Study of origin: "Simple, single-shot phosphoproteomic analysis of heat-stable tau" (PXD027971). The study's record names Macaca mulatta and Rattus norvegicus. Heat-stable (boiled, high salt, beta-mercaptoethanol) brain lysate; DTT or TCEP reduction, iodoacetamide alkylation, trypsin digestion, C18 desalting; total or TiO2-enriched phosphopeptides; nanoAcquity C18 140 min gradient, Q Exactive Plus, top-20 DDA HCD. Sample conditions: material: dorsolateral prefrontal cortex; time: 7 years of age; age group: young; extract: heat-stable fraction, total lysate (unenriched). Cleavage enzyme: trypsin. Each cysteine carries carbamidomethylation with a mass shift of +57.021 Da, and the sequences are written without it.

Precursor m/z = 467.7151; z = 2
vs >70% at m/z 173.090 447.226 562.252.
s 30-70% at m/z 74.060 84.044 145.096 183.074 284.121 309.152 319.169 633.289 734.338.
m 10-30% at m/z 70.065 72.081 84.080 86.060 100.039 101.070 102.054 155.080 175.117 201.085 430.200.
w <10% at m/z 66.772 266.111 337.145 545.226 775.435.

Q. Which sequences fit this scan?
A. EATADQGSR (99%)

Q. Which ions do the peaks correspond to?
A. 74.060 = T immonium, 84.044 = E-18 immonium, 101.070 = Q immonium, 102.054 = a1, 173.090 = a2, 175.117 = y1, 183.074 = b2-18, 201.085 = b2, 284.121 = b3-18, 319.169 = y3, 430.200 = y4-17, 447.226 = y4, 545.226 = y5-17, 562.252 = y5, 633.289 = y6, 734.338 = y7

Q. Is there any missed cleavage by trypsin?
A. No.

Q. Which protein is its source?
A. Proline rich transmembrane protein 2 (PRRT2, F6YBL7, Macaca mulatta), residues 117 to 125; it is shared, with other genes numbering 1.

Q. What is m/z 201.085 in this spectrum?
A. The signal at m/z 201.085 is annotated b2: the first 2 residues (EA), charge 1+.

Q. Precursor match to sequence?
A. Theoretical m/z 467.7149; mass error +0.5 ppm.